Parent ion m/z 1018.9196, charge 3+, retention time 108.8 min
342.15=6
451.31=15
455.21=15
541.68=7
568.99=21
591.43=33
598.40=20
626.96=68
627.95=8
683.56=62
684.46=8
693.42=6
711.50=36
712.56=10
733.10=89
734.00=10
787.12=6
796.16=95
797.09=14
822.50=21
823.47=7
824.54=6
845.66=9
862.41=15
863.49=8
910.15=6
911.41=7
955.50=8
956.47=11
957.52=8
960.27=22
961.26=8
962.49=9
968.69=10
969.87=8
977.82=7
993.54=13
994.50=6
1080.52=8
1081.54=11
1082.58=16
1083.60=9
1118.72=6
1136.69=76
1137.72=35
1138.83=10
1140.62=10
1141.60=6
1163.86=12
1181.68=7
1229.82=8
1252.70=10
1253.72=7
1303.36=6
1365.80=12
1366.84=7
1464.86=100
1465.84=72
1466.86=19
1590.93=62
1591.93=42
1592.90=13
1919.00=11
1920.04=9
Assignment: [+304.2071]-FIQEPYVALVPEDIPAGSIIFK[+304.2071] [almost certain]
PTMs: a TMTpro tag on the N-terminus and a TMTpro tag on K22
Formula: C134[13C]14H230N26[15N]4O38
Theoretical neutral mass: 3053.7338 Da
Mass error: +1.0 ppm
Explained intensity: 74%
Bond coverage: 12 of 21
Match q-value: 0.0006
Measured neutral mass: 3053.737 Da
Order not shown by the fragments: F1-Q3, P5-Y6, P11-I14, P15-A16, G17-I19
Interpreted peaks:
ion	m/z
y1	451.31
y8²⁺	568.99
b7²⁺	591.43
y2	598.40
b8²⁺	626.96
b3	693.42
y3	711.50
y3 M+1	712.56
b10²⁺	733.10
y12-H2O²⁺	787.12
y12²⁺	796.16
b4	822.50
b4 M+1	823.47
y13²⁺	845.66
b14²⁺	960.27
y6	968.69
y6 M+1	969.87
b6	1082.58
b6 M+1	1083.60
y8-H2O	1118.72
y8	1136.69
y8 M+1	1137.72
b19-H2O²⁺	1163.86
b8	1252.70
b8 M+1	1253.72
b9	1365.80
b9 M+1	1366.84
b10	1464.86
b10 M+1	1465.84
y12	1590.93
y12 M+1	1591.93
b14	1919.00
b14 M+1	1920.04

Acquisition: Taxon: Homo sapiens. Conditions of this sample: material: retina (macular punch inferior to fovea); mixed in multiplex: post-mortem interval 12 h and 18 h, 7 donors; fraction: high pH fraction 31% acetonitrile. Proteins were cut into peptides with trypsin. MS instrument: Orbitrap Eclipse | fragmentation: CID. Fragment tolerance: 0.5 m/z.